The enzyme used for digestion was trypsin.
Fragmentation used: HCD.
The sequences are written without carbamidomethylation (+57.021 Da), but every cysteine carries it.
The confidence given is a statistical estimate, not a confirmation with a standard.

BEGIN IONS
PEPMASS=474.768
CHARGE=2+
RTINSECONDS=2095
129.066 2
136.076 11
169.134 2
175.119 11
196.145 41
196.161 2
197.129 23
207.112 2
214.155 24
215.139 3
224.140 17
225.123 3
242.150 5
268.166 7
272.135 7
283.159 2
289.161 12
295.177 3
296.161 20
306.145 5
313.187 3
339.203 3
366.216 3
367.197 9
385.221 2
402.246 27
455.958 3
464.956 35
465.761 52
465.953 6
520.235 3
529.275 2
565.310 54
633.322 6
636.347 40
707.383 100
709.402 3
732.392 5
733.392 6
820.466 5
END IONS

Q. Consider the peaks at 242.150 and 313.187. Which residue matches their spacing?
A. With a residue mass of 71.037, alanine (A) matches the gap of 71.037.

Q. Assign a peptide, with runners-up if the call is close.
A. QLAAYINR
Confidence: firm, 99%

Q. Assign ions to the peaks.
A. 136.076 imm. Y; 175.119 y1; 214.155 a2; 224.140 b2-H2O; 225.123 b2-NH3; 242.150 b2; 272.135 y2-NH3; 283.159 y4^2; 289.161 y2; 295.177 b3-H2O; 296.161 b3-NH3; 306.145 internal AAY; 313.187 b3; 366.216 b4-H2O; 367.197 b4-NH3; 385.221 y3-NH3; 402.246 y3; 465.761 parent-H2O^2; 529.275 b5-H2O; 565.310 y4; 636.347 y5; 707.383 y6; 820.466 y7

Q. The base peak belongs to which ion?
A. At m/z 707.383 the ion is y6, which denotes the last 6 residues (AAYINR), charge 1+.

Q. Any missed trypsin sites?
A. There are none.